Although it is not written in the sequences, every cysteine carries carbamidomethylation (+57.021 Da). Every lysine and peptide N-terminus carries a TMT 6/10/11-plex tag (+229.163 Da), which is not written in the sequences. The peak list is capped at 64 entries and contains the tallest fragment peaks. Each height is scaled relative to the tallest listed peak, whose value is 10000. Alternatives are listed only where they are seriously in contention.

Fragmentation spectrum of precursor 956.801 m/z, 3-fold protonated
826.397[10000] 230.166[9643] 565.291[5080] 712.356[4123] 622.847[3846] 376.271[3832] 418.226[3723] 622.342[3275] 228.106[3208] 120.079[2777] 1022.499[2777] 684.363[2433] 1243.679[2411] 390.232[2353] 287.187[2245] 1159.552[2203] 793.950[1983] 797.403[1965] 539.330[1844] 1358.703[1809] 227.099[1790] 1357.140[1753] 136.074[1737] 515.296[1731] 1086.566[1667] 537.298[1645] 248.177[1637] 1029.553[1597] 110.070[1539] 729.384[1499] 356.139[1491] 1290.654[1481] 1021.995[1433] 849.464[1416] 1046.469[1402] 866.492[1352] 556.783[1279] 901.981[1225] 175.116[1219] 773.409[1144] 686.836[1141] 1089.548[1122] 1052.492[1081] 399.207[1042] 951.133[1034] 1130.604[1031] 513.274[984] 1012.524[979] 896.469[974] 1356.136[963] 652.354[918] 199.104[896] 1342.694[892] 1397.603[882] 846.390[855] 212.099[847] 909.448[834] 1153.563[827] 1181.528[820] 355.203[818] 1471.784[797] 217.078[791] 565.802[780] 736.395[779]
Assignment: GMFFNPEESELDLTYGNRYK
Match probability: 99%
Also possible: n/a
Mods: only the fixed ones | Calculated mass: 2867.4206 Da | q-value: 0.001 | Protein match: Glucose-6-phosphate 1-dehydrogenase X (G6pdx, Q00612) | Protein's organism: Mus musculus | Precursor neutral mass: 2867.381 Da | Specificity: one end was not made by the enzyme
Ions assigned:
- b5, 826.397
- whole tag, 230.166
- b3, 565.291
- b4, 712.356
- y8²⁺ isotope, 622.847
- y1, 376.271
- b2, 418.226
- y8²⁺, 622.342
- F immonium, 120.079
- y15²⁺ isotope, 1022.499
- a4, 684.363
- y8, 1243.679
- a2, 390.232
- b1, 287.187
- y2, 539.330
- y9, 1358.703
- PE internal, 227.099
- Y immonium, 136.074
- a3, 537.298
- y6, 1029.553
- PEE internal, 356.139
- y15²⁺, 1021.995
- y5-NH3, 849.464
- y5, 866.492
- b7, 1052.492
- y7, 1130.604
- y6-NH3, 1012.524
- PE-CO internal, 199.104
- b10, 1397.603
- NP internal, 212.099
- b8, 1181.528
- y10, 1471.784
- ES internal, 217.078
- y7²⁺, 565.802
- y10²⁺, 736.395

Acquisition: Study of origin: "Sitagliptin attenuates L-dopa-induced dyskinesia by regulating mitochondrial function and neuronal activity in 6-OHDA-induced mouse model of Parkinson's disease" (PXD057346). Sampled organism(s): Mus musculus. Striatal proteins digested on S-Trap with trypsin/LysC, TMT 11-plex labelled, pooled, high-pH reversed-phase fractionated into 24 fractions; nanoLC on C18 with Orbitrap Exploris 240 plus FAIMS Pro (CV -45/-60), HCD MS/MS. Experimental condition: run type: fraction series; material: striatum; mixed conditions: vehicle + L-dopa and sitagliptin + L-dopa; fraction: fraction 05. Proteolytic enzyme: trypsin. Instrument: Orbitrap Exploris 240, HCD.